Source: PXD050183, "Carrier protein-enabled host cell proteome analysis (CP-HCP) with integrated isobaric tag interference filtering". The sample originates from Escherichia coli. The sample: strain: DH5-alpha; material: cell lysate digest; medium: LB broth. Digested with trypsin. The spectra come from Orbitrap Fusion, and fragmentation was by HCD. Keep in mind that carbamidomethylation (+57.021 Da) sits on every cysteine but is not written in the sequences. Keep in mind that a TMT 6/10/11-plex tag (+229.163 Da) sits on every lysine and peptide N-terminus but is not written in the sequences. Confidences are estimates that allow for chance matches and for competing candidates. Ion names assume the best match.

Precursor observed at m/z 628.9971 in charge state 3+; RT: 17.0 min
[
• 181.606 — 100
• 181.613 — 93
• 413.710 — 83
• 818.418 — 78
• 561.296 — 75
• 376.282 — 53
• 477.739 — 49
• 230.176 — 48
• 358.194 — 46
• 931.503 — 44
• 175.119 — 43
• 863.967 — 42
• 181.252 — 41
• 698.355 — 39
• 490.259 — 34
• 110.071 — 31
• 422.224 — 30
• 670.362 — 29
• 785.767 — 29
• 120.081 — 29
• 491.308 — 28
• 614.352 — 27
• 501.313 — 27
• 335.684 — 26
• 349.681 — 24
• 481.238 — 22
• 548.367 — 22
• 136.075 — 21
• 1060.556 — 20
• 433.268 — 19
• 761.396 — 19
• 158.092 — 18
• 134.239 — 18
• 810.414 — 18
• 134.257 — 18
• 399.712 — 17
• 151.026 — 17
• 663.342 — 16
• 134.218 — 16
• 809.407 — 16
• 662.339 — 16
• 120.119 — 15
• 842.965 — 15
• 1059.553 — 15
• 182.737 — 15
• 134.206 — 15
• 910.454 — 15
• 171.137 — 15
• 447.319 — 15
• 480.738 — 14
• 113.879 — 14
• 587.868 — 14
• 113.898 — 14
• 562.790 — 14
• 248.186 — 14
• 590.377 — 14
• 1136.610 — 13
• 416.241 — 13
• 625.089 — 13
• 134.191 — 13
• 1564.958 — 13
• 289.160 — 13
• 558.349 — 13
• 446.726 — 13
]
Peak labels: 175.119 is y1, 289.160 is y2, 501.313 is y4, 761.396 is y6, 818.418 is y7, 931.503 is y8, 1059.553 is y9, 490.259 is b2, 561.296 is b3, 698.355 is b4, 349.681 is b4++, 413.710 is b5++, 477.739 is b6++, 562.790 is b8++, 158.092 is y1-NH3, 110.071 is immonium H, 1060.556 is y9 isotope
Candidates, best first:
- EMAHQQIGMEVLNR (99%)
Modifications: only the fixed ones
Elemental formula: C76[13C]4H134N23[15N]O24S2
Mass error: +7.7 ppm
Backbone bonds with an ion: 10 of 13
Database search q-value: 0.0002
Protein: Translation initiation factor IF-3 (infC, P0A709)
Residues: 134-147
Protein's organism: Escherichia coli
Observed mass: 1883.969 Da
Stretches of unproven order: E1-M2, M9-E10, V11-L12